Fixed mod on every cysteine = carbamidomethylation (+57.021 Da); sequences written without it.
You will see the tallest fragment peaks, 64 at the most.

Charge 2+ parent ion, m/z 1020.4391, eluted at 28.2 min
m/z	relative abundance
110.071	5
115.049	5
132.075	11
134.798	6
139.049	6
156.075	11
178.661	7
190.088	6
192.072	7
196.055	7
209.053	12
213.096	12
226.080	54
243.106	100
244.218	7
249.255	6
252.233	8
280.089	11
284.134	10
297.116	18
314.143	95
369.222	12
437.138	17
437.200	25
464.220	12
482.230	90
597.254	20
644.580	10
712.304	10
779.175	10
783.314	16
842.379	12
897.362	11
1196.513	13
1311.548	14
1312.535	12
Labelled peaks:
110.071 imm H
156.075 y1
213.096 y2
226.080 b2-NH3
243.106 b2
284.134 y3
297.116 b3-NH3
314.143 b3
464.220 y5-H2O
482.230 y5
597.254 y6
783.314 y8
897.362 y9
1196.513 y12
1311.548 y13
Candidate peptides:
* NQALNSTN[Deamidated]GELNADDPTAGH (prob. 95%)
Formula: C81H126N26O36
Precursor mass error: -9.4 ppm
Bonds covered: 11 of 19
Protein match: Casein kinase I isoform gamma-2 (CSNK1G2, P78368)
Position in protein: 361-380
Precursor neutral mass: 2038.864 Da

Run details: The biological material was derived from Homo sapiens. Precursor fragmentation: HCD.